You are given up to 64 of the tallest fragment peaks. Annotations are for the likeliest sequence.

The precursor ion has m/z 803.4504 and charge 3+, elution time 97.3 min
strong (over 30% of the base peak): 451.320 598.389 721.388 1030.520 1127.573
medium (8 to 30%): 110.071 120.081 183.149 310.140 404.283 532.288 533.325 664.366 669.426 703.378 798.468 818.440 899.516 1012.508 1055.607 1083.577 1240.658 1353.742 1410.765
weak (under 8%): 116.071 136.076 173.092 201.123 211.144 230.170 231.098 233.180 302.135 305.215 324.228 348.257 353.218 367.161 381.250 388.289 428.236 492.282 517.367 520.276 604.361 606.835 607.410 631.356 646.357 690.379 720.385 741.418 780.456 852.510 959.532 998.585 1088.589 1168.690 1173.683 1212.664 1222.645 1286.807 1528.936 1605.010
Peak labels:
120.081  F immonium
183.149  internal PI-CO
201.123  internal VT
211.144  internal PI
231.098  internal TE
302.135  internal TEA
305.215  intact tag
310.140  internal PPD
324.228  internal PIL
367.161  internal GPPD
381.250  internal PILG
404.283  b(1)
451.320  y(1)
520.276  internal PPDPI
533.325  b(2)
598.389  y(2)
646.357  b(3)-H2O
664.366  b(3)
669.426  y(3)
703.378  b(4)-H2O
721.388  b(4)
780.456  y(4)-H2O
798.468  y(4)
818.440  b(5)
899.516  y(5)
998.585  y(6)
1012.508  b(7)-H2O
1030.520  b(7)
1055.607  y(7)
1127.573  b(8)
1168.690  y(8)
1212.664  a(9)
1222.645  b(9)-H2O
1240.658  b(9)
1353.742  b(10)
1410.765  b(11)
Candidates:
1. (tmtpro)-VEMGPPDPILGVTEAFK(tmtpro)	0.99
PTMs: a TMTpro tag on the N-terminus and a TMTpro tag on K17 | Precursor mass error: -1.0 ppm | Bonds covered: 15 of 16 | Observed mass: 2407.329 Da | Specificity: one end was not made by the enzyme

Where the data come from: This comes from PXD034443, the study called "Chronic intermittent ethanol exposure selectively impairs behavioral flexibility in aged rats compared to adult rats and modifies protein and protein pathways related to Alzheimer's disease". The sample is from Rattus norvegicus. Sample details: material: hippocampus; time: aged (70 weeks old at start); tmt mix: ethanol gavage and water gavage rats; fraction: 3. The sample was digested using trypsin. Measurements were performed with Q Exactive HF as the instrument.